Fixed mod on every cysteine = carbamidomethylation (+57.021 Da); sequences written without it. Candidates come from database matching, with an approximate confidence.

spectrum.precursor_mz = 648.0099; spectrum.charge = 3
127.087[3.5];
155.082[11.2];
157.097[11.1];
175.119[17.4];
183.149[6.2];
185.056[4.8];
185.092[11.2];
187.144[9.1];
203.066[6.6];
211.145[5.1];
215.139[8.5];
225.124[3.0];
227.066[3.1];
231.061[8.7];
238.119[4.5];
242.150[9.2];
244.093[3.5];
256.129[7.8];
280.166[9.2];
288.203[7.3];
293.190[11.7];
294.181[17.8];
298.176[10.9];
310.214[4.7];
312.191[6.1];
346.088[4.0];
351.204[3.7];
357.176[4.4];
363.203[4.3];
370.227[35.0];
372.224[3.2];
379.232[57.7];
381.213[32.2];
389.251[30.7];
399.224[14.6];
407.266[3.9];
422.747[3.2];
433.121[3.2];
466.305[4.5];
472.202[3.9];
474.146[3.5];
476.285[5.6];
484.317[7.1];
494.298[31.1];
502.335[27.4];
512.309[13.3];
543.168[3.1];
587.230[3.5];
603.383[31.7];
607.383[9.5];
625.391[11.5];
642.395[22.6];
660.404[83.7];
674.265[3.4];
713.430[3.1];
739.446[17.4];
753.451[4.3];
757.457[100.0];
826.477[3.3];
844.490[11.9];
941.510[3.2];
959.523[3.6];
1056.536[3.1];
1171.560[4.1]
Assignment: SPLTILQDDN[Deamidated]SPGTLTLR
Match probability: 0.90
Also possible: SPLTILQ[Deamidated]DDNSPGTLTLR (0.05)
The fragments leave the site open.
PTMs: deamidation on N10; Precursor error: +1.2 ppm; Intensity explained: 94%; Protein: Cell division cycle-associated protein 3 (CDCA3, Q99618); Order not fixed by the main ion series: S1-P2
Matched peaks for the first candidate:
* 175.119 = y1 +R
* 288.203 = y2 +L
* 389.251 = y3 +T
* 502.335 = y4 +L
* 603.383 = y5 +T
* 660.404 = y6 +G
* 757.457 = y7 +P
* 379.232 = y7^2
* 844.490 = y8 +S
* 422.747 = y8^2
* 959.523 = y9 +N[Deamidated]
* 185.092 = b2 +SP
* 298.176 = b3 +L
* 399.224 = b4 +T
* 512.309 = b5 +I
* 625.391 = b6 +L
* 753.451 = b7 +Q
* 372.224 = y3-NH3
* 293.190 = y5-H2O^2
* 642.395 = y6-H2O
* 739.446 = y7-H2O
* 370.227 = y7-H2O^2
* 826.477 = y8-H2O
* 941.510 = y9-H2O
* 1056.536 = y10-H2O
* 1171.560 = y11-H2O
* 280.166 = b3-H2O
* 381.213 = b4-H2O
* 494.298 = b5-H2O
* 607.383 = b6-H2O
* 157.097 = a2
* 484.317 = a5
* 127.087 = internal PG-CO
* 155.082 = internal PG
* 183.149 = internal PL-CO
* 185.056 = internal N[Deamidated]S-H2O
* 187.144 = internal LT-CO
* 203.066 = internal N[Deamidated]S
* 211.145 = internal PL
* 215.139 = internal LT
* 231.061 = internal DD
* 238.119 = internal PGT-H2O
* 242.150 = internal LQ
* 244.093 = internal QD
* 256.129 = internal PGT
* 294.181 = internal PLT-H2O
* 312.191 = internal PLT
* 346.088 = internal DDN[Deamidated]
* 357.176 = internal LQD
* 433.121 = internal DDN[Deamidated]S
* 472.202 = internal LQDD
* 474.146 = internal QDDN[Deamidated]

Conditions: The sample was obtained from Homo sapiens. The proteins were cleaved with trypsin. Fragmentation used: HCD.